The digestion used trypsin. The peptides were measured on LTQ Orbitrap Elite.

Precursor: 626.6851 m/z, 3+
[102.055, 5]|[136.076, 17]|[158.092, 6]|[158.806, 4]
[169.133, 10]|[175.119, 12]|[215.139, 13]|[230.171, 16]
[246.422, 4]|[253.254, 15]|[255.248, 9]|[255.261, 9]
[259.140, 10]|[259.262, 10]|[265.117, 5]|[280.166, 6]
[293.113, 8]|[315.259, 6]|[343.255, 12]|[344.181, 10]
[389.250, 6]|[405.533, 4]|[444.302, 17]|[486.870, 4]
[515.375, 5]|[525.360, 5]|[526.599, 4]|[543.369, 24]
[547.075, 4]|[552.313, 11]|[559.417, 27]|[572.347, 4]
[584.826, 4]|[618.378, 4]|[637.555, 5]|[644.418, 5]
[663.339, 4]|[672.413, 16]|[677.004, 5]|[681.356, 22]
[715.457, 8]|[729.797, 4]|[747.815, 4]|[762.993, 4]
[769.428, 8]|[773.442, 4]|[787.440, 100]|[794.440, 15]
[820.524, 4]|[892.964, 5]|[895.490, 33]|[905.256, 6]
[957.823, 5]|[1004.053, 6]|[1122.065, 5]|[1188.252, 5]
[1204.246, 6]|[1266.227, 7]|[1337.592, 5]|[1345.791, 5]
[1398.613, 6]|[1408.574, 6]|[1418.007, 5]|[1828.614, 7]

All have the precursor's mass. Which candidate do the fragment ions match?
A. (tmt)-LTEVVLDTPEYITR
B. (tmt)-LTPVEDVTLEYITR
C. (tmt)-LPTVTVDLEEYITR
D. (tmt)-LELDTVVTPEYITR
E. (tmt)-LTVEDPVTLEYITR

Candidate E: (tmt)-LTVEDPVTLEYITR.

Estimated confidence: secure
Identified fragments: imm E at 102.055; imm Y at 136.076; y(1)-NH3 at 158.092; y(1) at 175.119; TL internal at 215.139; tag ion at 230.171; y(2)-NH3 at 259.140; EY-CO internal at 265.117; EY internal at 293.113; a(1) at 315.259; b(1) at 343.255; TLE internal at 344.181; y(3) at 389.250; b(2) at 444.302; a(3) at 515.375; b(3)-H2O at 525.360; b(3) at 543.369; y(4) at 552.313; a(4) at 644.418; y(5)-H2O at 663.339; b(4) at 672.413; y(5) at 681.356; b(5)-H2O at 769.428; b(5) at 787.440; y(6) at 794.440; y(7) at 895.490